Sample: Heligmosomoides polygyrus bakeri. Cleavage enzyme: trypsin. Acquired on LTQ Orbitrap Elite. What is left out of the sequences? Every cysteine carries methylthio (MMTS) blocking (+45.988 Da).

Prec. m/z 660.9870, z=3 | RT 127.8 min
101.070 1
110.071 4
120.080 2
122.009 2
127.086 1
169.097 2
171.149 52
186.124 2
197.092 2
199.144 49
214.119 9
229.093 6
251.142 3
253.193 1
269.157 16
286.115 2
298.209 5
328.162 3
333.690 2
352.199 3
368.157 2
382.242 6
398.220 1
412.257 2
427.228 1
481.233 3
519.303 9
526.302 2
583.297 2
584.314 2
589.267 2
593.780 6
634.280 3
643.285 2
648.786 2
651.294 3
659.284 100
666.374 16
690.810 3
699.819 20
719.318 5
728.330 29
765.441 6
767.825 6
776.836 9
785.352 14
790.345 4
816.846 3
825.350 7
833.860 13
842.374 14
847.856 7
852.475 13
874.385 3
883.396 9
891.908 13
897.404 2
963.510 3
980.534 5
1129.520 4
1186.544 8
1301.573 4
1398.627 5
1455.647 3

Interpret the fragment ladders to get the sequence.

Precursor (3+) at m/z 660.9870: neutral mass 1979.939 Da.

With water plus a proton (19.018) as the starting point, the y ladder from the C-terminus reads:
y2 269.157: +250.139 = a gap, perhaps H + L/I
y3 382.242: +113.085 = L/I
y4 519.303: +137.061 = H
y5 666.374: +147.071 = F
y6 765.441: +99.067 = V
y7 852.475: +87.034 = S
y8 980.534: +128.059 = Q
y9 1129.520: +148.986 = C(+45.99)
y10 1186.544: +57.024 = G
y11 1301.573: +115.029 = D
y12 1398.627: +97.054 = P
y13 1455.647: +57.020 = G
The gap from the last y ion to the whole peptide (MH+) is 525.30, which corresponds to a gap, not read here

b ladder from the N-terminus, baseline proton = 1.007:
b2 199.144: +198.137 = perhaps V + V
b3 298.209: +99.065 = V
b4 412.257: +114.048 = N
b5 526.302: +114.045 = N

The steps fix [198.137 Da]VNNGPDGCQSVFHL[250.139 Da], where a mass stands for residues that they leave open. I and L are not distinguished.

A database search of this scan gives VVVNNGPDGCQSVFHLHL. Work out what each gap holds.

198.137 Da is VV, whose residues add up to 198.137.
250.139 Da is HL, whose residues add up to 250.143.
The peptide's calculated mass is 1979.935 Da.

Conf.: almost certain
Fragment ions: 101.070 -> immonium Q | 110.071 -> immonium H | 120.080 -> immonium F | 171.149 -> a2 | 186.124 -> internal-VN-CO | 199.144 -> b2 | 214.119 -> internal-VN | 229.093 -> internal-NN | 269.157 -> y2 | 286.115 -> internal-NNG | 298.209 -> b3 | 328.162 -> internal-VNN | 333.690 -> y5++ | 382.242 -> y3 | 398.220 -> internal-FHL | 412.257 -> b4 | 427.228 -> internal-VVNN | 519.303 -> y4 | 526.302 -> b5 | 593.780 -> y10++ | 651.294 -> y11++ | 666.374 -> y5 | 690.810 -> y12-H2O++ | 699.819 -> y12++ | 719.318 -> y13-H2O++ | 728.330 -> y13++ | 765.441 -> y6 | 776.836 -> y14-NH3++ | 785.352 -> y14++ | 833.860 -> y15-NH3++ | 842.374 -> y15++ | 852.475 -> y7 | 883.396 -> y16-NH3++ | 891.908 -> y16++ | 963.510 -> y8-NH3 | 980.534 -> y8 | 1129.520 -> y9 | 1186.544 -> y10 | 1301.573 -> y11 | 1398.627 -> y12 | 1455.647 -> y13